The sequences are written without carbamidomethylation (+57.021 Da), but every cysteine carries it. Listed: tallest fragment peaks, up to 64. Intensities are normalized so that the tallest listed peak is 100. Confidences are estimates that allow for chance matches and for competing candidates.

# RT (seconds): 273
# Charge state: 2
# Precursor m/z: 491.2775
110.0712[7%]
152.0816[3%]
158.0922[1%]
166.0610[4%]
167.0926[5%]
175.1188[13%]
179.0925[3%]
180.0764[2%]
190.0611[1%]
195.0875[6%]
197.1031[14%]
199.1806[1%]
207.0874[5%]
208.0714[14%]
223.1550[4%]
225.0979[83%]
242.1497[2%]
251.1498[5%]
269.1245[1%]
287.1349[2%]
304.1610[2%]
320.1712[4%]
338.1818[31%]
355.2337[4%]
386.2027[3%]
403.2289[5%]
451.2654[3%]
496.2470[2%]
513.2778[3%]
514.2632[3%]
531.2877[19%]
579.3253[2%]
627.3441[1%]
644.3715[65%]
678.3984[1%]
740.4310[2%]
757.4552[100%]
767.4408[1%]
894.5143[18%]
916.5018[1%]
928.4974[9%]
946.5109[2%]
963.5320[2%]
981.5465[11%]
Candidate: SHLIQVER
Assignment confidence: very strong, 99%
Also possible: none
Calculated monoisotopic mass: 980.5403 Da
Intensity explained: 88%
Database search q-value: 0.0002
Measured neutral mass: 980.540 Da
What each peak is:
| m/z | ion |
|---|---|
| 110.0712 | immonium H |
| 158.0922 | y1-NH3 |
| 175.1188 | y1 |
| 197.1031 | a2 |
| 207.0874 | b2-H2O |
| 223.1550 | int HL-CO |
| 225.0979 | b2 |
| 242.1497 | int IQ |
| 251.1498 | int HL |
| 287.1349 | y2-NH3 |
| 304.1610 | y2 |
| 320.1712 | b3-H2O |
| 338.1818 | b3 |
| 355.2337 | int LIQ |
| 386.2027 | y3-NH3 |
| 403.2289 | y3 |
| 451.2654 | b4 |
| 513.2778 | y4-H2O |
| 514.2632 | y4-NH3 |
| 531.2877 | y4 |
| 579.3253 | b5 |
| 627.3441 | y5-NH3 |
| 644.3715 | y5 |
| 678.3984 | b6 |
| 740.4310 | y6-NH3 |
| 757.4552 | y6 |
| 894.5143 | y7 |
| 981.5465 | p |

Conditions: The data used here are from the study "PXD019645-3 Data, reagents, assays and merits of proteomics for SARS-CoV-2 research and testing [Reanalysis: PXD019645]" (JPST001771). Sample conditions: material: cells. Proteins were digested with trypsin. Run on Orbitrap Fusion Lumos.